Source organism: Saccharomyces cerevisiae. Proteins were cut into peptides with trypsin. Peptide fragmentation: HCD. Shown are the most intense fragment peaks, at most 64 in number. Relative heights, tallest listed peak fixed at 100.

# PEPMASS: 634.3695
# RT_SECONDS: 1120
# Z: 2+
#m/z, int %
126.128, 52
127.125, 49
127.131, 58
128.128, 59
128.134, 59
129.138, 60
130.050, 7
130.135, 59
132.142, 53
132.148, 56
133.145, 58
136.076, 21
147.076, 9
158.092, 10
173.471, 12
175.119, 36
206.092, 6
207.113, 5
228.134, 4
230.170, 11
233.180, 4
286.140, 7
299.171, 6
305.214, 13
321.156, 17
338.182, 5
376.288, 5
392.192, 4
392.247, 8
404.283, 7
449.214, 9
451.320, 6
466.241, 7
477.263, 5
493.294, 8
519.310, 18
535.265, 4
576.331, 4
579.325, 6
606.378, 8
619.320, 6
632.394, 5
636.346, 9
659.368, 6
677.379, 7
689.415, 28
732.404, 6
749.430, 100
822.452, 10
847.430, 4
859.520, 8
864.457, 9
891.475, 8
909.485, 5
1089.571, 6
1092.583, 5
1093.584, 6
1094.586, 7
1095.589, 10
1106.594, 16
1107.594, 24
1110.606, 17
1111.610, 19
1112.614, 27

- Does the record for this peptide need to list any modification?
  Yes, namely an iTRAQ 8-plex tag on the N-terminus.

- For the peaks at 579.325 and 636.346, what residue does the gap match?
  The residue matching the gap of 57.021 is glycine (G), residue mass 57.021.

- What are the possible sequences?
  [+304.2054]-VDLGIGAYR (confidence 0.99)

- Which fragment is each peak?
  y7: 749.430
y1: 175.119
b4: 689.415
imm. Y: 136.076
b2: 519.310
y2-NH3: 321.156
whole tag: 305.214
y1-NH3: 158.092
y6: 636.346
y4-NH3: 449.214
y8: 864.457
b6: 859.520
y4: 466.241
b1: 404.283
int DLG: 286.140
int GIGA: 299.171
y6-NH3: 619.320
y7-NH3: 732.404
y5: 579.325
a1: 376.288
y2: 338.182
b3: 632.394
int GIG: 228.134
y3-NH3: 392.192
y8-NH3: 847.430

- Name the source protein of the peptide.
  Aspartate aminotransferase, cytoplasmic (AAT2, P23542), residues 33 to 41.

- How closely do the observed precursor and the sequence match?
  The calculated m/z comes out at 634.3692, for an error of +0.4 ppm.